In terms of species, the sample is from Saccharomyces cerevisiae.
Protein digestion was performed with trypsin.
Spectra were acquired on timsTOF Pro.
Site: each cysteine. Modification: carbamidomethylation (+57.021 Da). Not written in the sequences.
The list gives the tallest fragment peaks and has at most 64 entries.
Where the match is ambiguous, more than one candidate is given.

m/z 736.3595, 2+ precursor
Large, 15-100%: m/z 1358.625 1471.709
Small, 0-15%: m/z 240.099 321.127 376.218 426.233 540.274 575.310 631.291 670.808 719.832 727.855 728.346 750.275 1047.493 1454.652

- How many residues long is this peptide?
  13 residues.

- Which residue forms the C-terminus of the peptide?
  Lysine, K.

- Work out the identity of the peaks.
  parent (1471.709); y12 (1358.625); y5 (575.310); y12-H2O++ (670.808); b4 (426.233); y11++ (631.291); y3 (376.218); b5 (540.274)

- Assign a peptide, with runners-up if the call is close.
  * LPSQNNNEAQQTK [0.99]

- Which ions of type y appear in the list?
  y3, y5, y11 and y12.

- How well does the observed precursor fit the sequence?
  Calc. m/z 736.3604, error -1.2 ppm.